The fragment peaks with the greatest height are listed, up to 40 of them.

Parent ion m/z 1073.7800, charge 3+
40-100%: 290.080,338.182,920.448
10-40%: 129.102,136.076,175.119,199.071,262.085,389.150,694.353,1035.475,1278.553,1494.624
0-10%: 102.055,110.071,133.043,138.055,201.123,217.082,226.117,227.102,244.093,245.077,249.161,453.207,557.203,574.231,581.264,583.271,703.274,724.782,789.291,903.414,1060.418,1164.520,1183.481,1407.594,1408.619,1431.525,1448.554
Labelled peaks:
175.119 y1
338.182 y2
453.207 y3
581.264 y4
694.353 y5
920.448 y7
1035.475 y8
1164.520 y9
1278.553 y10
1407.594 y11
1494.624 y12
290.080 b2
389.150 b3
574.231 b5
703.274 b6
1448.554 b13
724.782 b13++
903.414 y7-NH3
557.203 b5-NH3
1431.525 b13-NH3
133.043 a1
262.085 a2
199.071 int SE-H2O
201.123 int IS
217.082 int SE
227.102 int PE
244.093 int EN
245.077 int ED
583.271 int PELQD
102.055 imm. E
136.076 imm. Y
Possible identities:
- C[Carbamidomethyl]EVNAEDKENSGDYISENEDPELQDYR picked at isotope +1: highly likely
PTMs: carbamidomethylation on C1 | Share of listed intensity explained: 91% | Species: Homo sapiens

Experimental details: Species of origin: Homo sapiens. Experimental condition: material: kidney tissue; method: LC-MS/MS, Q Exactive HF. The enzyme used for digestion was trypsin. Fragmentation type: HCD.